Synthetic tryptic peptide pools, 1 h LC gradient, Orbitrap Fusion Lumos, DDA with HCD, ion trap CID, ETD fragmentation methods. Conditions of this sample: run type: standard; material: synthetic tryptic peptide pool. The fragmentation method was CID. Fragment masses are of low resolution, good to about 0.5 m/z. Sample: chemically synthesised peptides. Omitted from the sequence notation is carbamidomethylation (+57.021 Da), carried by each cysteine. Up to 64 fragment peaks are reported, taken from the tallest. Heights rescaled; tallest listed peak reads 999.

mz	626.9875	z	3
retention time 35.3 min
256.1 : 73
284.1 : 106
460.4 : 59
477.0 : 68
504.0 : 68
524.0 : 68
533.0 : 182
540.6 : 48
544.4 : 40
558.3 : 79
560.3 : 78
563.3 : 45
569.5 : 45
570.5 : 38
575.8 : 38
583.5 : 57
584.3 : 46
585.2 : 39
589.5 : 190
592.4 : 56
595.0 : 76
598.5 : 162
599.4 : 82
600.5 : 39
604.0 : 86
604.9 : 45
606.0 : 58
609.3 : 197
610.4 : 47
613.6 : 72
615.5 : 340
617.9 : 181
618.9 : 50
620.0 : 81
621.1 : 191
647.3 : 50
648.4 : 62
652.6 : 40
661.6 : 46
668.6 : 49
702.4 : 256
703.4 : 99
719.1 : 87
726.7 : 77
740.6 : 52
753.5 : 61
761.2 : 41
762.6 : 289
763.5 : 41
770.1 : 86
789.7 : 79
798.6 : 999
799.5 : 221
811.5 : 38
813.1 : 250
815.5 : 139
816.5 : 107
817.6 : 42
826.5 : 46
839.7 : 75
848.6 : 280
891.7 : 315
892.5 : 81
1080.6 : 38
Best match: PWGSGVELTHLGSPSAQR
Certainty: 99%
Formula: C82H127N25O26; Theoretical neutral mass: 1877.9384 Da; Backbone bonds with an ion: 12 of 17; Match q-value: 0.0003; Residues whose order the peaks leave open: G5-V6, E7-L8, P14-S15, A16-R18
Fragment annotation: 256.1 is a2 | 284.1 is b2 | 477.0 is y9²⁺ | 533.0 is b10²⁺ or y16³⁺ | 558.3 is y5 | 589.5 is b11²⁺ | 617.9 is b12²⁺ | 621.1 is prec-H2O³⁺ | 648.4 is y12²⁺ | 702.4 is y7 | 703.4 is y7 13C | 726.7 is y14²⁺ | 753.5 is b15²⁺ | 770.1 is y15²⁺ | 798.6 is y16²⁺ | 815.5 is y8 | 826.5 is b8 | 891.7 is y17²⁺